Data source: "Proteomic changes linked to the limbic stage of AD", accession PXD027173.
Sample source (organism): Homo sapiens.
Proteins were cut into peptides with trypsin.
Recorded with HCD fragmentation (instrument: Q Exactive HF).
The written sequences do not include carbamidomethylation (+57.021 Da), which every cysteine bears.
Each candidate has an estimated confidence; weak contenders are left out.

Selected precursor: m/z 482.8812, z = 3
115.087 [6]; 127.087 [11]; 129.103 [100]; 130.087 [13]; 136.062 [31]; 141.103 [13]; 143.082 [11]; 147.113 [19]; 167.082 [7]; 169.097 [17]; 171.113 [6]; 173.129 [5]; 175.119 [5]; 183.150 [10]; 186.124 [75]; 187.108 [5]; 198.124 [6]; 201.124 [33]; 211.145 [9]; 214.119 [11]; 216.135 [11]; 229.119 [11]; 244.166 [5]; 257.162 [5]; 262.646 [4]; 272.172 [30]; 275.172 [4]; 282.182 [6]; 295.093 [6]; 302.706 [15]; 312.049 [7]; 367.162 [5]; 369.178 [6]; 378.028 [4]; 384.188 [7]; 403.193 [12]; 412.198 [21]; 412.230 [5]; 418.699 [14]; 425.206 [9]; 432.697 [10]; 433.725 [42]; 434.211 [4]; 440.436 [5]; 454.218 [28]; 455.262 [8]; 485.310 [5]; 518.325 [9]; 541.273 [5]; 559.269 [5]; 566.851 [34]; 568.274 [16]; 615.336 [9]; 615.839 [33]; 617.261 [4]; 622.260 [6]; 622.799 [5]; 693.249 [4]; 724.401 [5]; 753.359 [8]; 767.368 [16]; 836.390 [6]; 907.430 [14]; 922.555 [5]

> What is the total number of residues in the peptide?
It has 12 residues.

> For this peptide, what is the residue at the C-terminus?
Lysine (K).

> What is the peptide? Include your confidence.
1. NVDLAS(+79.97)PEEHQK (confidence 0.99)

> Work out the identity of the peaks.
  129.103 y1-H2O+
  130.087 y1-NH3+
  147.113 y1+
  186.124 a2+
  214.119 b2+
  257.162 y2-H2O+
  275.172 y2+
  384.188 y6++
  412.230 y3+
  418.699 y7-H3PO4++
  425.206 b4-NH3+
  454.218 y8-H3PO4++
  541.273 y4+
  568.274 y10-H3PO4++
  617.261 y10++
  767.368 y6+
  836.390 y7-H3PO4+
  907.430 y8-H3PO4+